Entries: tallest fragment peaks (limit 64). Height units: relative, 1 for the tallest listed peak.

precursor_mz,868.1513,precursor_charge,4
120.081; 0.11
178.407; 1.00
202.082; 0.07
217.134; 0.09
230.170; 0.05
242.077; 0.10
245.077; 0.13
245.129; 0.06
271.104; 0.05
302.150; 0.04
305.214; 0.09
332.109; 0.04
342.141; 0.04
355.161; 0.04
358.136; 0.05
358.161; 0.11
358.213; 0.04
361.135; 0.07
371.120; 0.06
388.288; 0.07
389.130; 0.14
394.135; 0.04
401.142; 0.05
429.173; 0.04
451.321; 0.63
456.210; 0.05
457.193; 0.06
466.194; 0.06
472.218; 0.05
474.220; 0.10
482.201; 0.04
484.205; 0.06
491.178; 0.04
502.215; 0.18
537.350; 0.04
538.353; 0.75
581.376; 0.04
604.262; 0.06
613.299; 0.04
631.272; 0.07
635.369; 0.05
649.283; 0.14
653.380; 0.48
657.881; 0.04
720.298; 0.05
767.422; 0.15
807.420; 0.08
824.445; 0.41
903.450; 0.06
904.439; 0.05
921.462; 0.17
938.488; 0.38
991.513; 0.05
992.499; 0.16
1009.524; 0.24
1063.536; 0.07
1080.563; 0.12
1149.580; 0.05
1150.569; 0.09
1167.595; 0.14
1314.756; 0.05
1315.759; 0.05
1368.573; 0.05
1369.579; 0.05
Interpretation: GSDELFSTC(cam)VTNGPFIMSSNSASAANGNDSK(tmtpro)
Estimated confidence: 0.90
Calculated monoisotopic mass: 3468.5734 Da | Error: +0.8 ppm | Matched intensity: 73% | Bond coverage: 13 of 30 | Protein: Polypyrimidine tract-binding protein 1 (PTBP1, P26599) | Residues: 15-45 | Species: Homo sapiens | Neutral mass: 3468.576 Da | Order taken from the database: G1-E4, S7-G13, P14-A22
Ions assigned:
120.081; 0.11 "immonium F"
178.407; 1.00 "none"
202.082; 0.07 "int. SN"
217.134; 0.09 "int. PF-CO"
230.170; 0.05 "none"
242.077; 0.10 "b3-H2O"
245.077; 0.13 "int. DE"
245.129; 0.06 "int. PF"
271.104; 0.05 "none"
302.150; 0.04 "int. GPF"
305.214; 0.09 "whole tag"
332.109; 0.04 "int. SDE"
342.141; 0.04 "none"
355.161; 0.04 "none"
358.136; 0.05 "none"
358.161; 0.11 "int. DEL"
358.213; 0.04 "int. PFI"
361.135; 0.07 "a4"
371.120; 0.06 "b4-H2O"
388.288; 0.07 "none"
389.130; 0.14 "b4"
394.135; 0.04 "none"
401.142; 0.05 "int. NGND"
429.173; 0.04 "none"
451.321; 0.63 "y1"
456.210; 0.05 "none"
457.193; 0.06 "none"
466.194; 0.06 "none"
472.218; 0.05 "none"
474.220; 0.10 "a5"
482.201; 0.04 "none"
484.205; 0.06 "b5-H2O"
491.178; 0.04 "none"
502.215; 0.18 "b5"
537.350; 0.04 "none"
538.353; 0.75 "y2"
581.376; 0.04 "none"
604.262; 0.06 "none"
613.299; 0.04 "none"
631.272; 0.07 "b6-H2O"
635.369; 0.05 "y3-H2O"
649.283; 0.14 "b6"
653.380; 0.48 "y3"
657.881; 0.04 "none"
720.298; 0.05 "none"
767.422; 0.15 "y4"
807.420; 0.08 "y5-NH3"
824.445; 0.41 "y5"
903.450; 0.06 "none"
904.439; 0.05 "none"
921.462; 0.17 "y6-NH3"
938.488; 0.38 "y6"
991.513; 0.05 "y7-H2O"
992.499; 0.16 "y7-NH3"
1009.524; 0.24 "y7"
1063.536; 0.07 "y8-NH3"
1080.563; 0.12 "y8"
1149.580; 0.05 "y9-H2O"
1150.569; 0.09 "y9-NH3"
1167.595; 0.14 "y9"
1314.756; 0.05 "none"
1315.759; 0.05 "none"
1368.573; 0.05 "b13"
1369.579; 0.05 "b13 M+1"

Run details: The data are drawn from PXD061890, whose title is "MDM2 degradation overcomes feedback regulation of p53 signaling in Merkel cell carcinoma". The specimen is from Homo sapiens. Cleavage enzyme: trypsin. MS2 spectra: HCD, acquired on Orbitrap Fusion Lumos.